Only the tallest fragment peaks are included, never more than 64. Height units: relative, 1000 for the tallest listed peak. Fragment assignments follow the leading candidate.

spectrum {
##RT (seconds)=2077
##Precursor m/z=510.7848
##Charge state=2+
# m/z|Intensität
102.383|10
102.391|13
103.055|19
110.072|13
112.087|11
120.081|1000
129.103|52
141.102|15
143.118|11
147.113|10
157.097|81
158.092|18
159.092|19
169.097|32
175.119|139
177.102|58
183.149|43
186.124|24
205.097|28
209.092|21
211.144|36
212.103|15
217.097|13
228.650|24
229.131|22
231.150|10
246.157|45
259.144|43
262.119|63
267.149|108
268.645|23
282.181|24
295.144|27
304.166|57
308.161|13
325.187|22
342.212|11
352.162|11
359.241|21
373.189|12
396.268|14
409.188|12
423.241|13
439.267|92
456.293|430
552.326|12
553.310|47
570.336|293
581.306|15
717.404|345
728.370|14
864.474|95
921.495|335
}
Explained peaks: 112.087 = Imm-R-NH3, 120.081 = Imm-F, 129.103 = a2, 157.097 = b2, 158.092 = y1-NH3, 175.119 = y1, 177.102 = int(GF-CO), 183.149 = int(PL-CO), 205.097 = int(GF), 211.144 = int(PL), 212.103 = int(NP), 228.650 = y4²⁺, 229.131 = y2-NH3, 246.157 = y2, 262.119 = int(FN), 267.149 = int(FF-CO), 282.181 = int(PLA), 295.144 = int(FF), 304.166 = b3, 325.187 = int(NPL), 342.212 = y3-NH3, 359.241 = y3, 409.188 = int(FFN), 439.267 = y4-NH3, 456.293 = y4, 553.310 = y5-NH3, 570.336 = y5, 717.404 = y6, 864.474 = y7, 921.495 = y8
Shortlist:
* VGFFNPLAR, probability 99%
Mods: none
Calculated mass: 1019.5553 Da
Precursor mass error: -0.2 ppm
Bond coverage: 8 of 8
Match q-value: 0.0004
Measured neutral mass: 1019.555 Da
Residues the ladder does not order: none

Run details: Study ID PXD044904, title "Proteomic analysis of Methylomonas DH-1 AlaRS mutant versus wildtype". Sample: Methylomonas sp. Conditions of this sample: strain: DH-1; material: cells; medium: nitrate mineral salts medium with 20% methane. The enzyme used for digestion was trypsin. Note that the data were acquired on Q Exactive Plus with HCD fragmentation.